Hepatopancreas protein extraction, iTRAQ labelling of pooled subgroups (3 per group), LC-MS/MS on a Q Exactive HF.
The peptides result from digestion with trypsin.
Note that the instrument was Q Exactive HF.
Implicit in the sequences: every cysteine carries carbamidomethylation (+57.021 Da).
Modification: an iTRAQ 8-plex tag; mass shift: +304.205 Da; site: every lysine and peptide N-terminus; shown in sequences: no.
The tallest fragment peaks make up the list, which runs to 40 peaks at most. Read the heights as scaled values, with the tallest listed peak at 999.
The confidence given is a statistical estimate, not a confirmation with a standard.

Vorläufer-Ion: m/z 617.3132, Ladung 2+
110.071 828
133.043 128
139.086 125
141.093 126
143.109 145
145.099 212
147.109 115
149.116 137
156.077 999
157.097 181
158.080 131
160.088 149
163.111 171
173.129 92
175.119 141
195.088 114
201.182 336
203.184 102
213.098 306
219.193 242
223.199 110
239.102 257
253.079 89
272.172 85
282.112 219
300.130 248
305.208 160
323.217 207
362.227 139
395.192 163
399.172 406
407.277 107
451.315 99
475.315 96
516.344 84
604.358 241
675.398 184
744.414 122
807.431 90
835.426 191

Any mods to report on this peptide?
The answer is no.

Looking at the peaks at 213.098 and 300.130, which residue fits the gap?
Delta = 87.032; match: serine (S) (residue mass 87.032).

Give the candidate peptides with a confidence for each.
GLEACVSGH (prob. 0.99)

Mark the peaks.
imm. H 110.071, imm. C(cam) 133.043, y1+ 156.077, y2-H2O+ 195.088, y2+ 213.098, y3+ 300.130, b2+ 475.315, b3+ 604.358, b4+ 675.398, a5+ 807.431, b5+ 835.426

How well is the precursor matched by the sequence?
The mass error is -0.6 ppm, as the calculated m/z is 617.3136.